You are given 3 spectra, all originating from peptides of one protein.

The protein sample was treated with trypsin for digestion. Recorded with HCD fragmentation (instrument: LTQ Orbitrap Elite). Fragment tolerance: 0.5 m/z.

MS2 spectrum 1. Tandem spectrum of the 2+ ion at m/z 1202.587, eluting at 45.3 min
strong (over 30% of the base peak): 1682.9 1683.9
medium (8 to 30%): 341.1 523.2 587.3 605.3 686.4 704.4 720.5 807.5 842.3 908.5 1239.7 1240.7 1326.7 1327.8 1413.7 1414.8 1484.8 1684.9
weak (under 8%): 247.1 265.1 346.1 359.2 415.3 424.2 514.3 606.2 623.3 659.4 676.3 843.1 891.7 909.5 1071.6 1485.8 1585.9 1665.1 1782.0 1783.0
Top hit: YTVDGSVPTASSPAYTSPLSFTR [almost certain]
Ion assignments:
mz,ion
1683.9,y16 iso1
1682.9,y16
1239.7,y11
1413.7,y13
842.3,y16++
1240.7,y11 iso1
605.3,b6-H2O
704.4,b7-H2O
1414.8,y13 iso1
1326.7,y12
720.5,y6
908.5,y8
1484.8,y14
807.5,y7
1327.8,y12 iso1
265.1,b2
1485.8,y14 iso1
1071.6,y9
247.1,b2-H2O
346.1,b3-H2O
1585.9,y15
623.3,b6
909.5,y8 iso1
606.2,b6-H2O iso1

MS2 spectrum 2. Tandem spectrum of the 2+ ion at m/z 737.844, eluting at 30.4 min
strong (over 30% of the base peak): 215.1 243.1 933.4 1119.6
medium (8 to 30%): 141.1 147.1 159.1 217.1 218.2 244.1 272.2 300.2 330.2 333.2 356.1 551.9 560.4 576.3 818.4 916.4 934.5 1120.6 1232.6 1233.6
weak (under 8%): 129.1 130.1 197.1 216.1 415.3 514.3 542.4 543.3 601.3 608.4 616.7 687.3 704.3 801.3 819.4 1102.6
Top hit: LELWDNQNEDAK [almost certain]
Ion assignments:
mz,ion
243.1,b2
933.4,y8
1119.6,y9
215.1,a2
818.4,y7
1232.6,y10
1120.6,y9 iso1
934.5,y8 iso1
159.1,immonium W
356.1,b3
576.3,y5
1233.6,y10 iso1
147.1,y1
218.2,y2
333.2,y3
560.4,y9++
916.4,y8-NH3
704.3,y6
542.4,b4
819.4,y7 iso1
687.3,y6-NH3
130.1,y1-NH3
514.3,a4
1102.6,y9-NH3
801.3,y7-NH3
129.1,y1-H2O
616.7,y10++

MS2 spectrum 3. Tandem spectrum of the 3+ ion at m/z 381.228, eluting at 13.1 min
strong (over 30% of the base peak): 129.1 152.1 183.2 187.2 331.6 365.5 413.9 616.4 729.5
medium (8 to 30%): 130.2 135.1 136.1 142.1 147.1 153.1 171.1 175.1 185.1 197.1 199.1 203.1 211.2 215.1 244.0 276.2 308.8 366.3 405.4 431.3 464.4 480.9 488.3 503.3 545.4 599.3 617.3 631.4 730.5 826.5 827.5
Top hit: LTTPLANGAKR [almost certain]
Ion assignments:
mz,ion
413.9,y8++
616.4,y6
152.1,y2++
729.5,y7
365.5,y7++
187.2,a2
545.4,y5
175.1,y1
617.3,y6 iso1
826.5,y8
276.2,y8+++
464.4,y9++
197.1,b2-H2O
730.5,y7 iso1
431.3,y4
308.8,y6++
215.1,b2
827.5,y8 iso1
599.3,y6-NH3
244.0,y7+++

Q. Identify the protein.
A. cellulase (Ccel_1101, B8HZW0, Ruminiclostridium cellulolyticum).

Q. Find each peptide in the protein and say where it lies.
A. YTVDGSVPTASSPAYTSPLSFTR (140-162), LELWDNQNEDAK (259-270), LTTPLANGAKR (549-559).

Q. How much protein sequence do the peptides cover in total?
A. Covered: 46 of 621 residues = 7%.